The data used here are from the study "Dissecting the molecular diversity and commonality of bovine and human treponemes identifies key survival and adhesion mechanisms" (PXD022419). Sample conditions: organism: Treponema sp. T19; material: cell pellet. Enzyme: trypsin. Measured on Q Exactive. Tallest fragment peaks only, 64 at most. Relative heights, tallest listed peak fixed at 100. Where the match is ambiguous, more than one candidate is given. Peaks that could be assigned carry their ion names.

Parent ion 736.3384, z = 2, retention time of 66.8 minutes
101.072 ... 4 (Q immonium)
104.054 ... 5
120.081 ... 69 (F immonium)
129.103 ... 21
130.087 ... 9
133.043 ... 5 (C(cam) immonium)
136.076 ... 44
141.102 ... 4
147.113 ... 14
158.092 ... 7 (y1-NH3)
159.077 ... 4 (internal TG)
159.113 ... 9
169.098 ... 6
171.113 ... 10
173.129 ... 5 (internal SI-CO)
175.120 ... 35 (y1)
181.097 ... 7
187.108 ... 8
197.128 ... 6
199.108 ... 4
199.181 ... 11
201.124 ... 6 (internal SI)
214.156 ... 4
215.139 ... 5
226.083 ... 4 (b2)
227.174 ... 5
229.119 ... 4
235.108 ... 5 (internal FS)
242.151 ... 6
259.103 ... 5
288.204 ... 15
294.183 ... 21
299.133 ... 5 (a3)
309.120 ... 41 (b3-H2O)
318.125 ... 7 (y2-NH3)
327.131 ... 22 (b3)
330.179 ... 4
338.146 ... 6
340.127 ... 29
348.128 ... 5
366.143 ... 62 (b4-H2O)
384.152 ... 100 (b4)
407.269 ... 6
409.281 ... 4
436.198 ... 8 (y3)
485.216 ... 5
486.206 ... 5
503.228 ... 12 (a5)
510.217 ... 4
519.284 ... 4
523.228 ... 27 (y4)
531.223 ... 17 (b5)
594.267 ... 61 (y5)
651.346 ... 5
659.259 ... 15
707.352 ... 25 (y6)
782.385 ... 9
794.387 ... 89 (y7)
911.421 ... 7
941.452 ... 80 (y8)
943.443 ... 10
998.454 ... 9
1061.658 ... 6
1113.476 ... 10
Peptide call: [Gln->pyro-Glu]-QNTGFFSIASTC[Carbamidomethyl]R, 99%
Calculated monoisotopic mass: 1470.6562 Da; Mass error: +4.1 ppm; Intensity explained: 66%; Backbone bonds with an ion: 10 of 12; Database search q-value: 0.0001